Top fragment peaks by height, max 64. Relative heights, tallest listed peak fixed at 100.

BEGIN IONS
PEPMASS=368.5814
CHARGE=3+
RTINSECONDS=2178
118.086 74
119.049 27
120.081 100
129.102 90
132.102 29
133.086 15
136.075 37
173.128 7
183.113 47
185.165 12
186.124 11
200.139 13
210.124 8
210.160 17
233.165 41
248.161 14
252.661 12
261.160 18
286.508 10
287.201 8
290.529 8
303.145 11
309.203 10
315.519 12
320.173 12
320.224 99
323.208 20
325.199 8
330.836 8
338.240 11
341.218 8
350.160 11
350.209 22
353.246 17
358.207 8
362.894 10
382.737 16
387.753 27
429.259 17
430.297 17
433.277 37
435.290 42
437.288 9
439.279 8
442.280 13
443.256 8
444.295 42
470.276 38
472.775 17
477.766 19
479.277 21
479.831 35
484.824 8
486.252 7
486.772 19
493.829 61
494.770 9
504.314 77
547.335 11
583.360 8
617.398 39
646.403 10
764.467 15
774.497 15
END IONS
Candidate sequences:
* YRVKVKLVV, 0.99
Modified residues: none; Calculated mass: 1102.7226 Da; Precursor error: -0.3 ppm; Explained intensity: 24%; Source protein: Beta-arrestin-2 (ARRB2, P32121); Precursor neutral mass: 1102.722 Da; Residues whose order the peaks leave open: Y1-R2
Fragment annotation: 118.086 y1, 136.075 imm Y, 210.124 b3(2+), 303.145 b2-17, 320.173 b2, 387.753 b6(2+), 435.290 b7-18(2+), 444.295 b7(2+), 484.824 b8-18(2+), 493.829 b8(2+), 547.335 b4, 646.403 b5, 774.497 b6

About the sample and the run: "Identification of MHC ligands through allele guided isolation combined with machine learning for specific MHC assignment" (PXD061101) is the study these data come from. The sample was sourced from Homo sapiens. The study tests how the acetonitrile concentration used to elute MHC class I ligands from C18 cartridges changes which ligands are recovered, including modified peptides and allele-specific ligands. Immunoprecipitated MHC eluates from one cell line lysate were split and eluted with 5%, 20%, 35%, 50% acetonitrile or a sequential mix. The data also support a new MHC class I ligand prediction algorithm. No protease was used to prepare these peptides. Mass spectrometer Q Exactive, fragmentation HCD.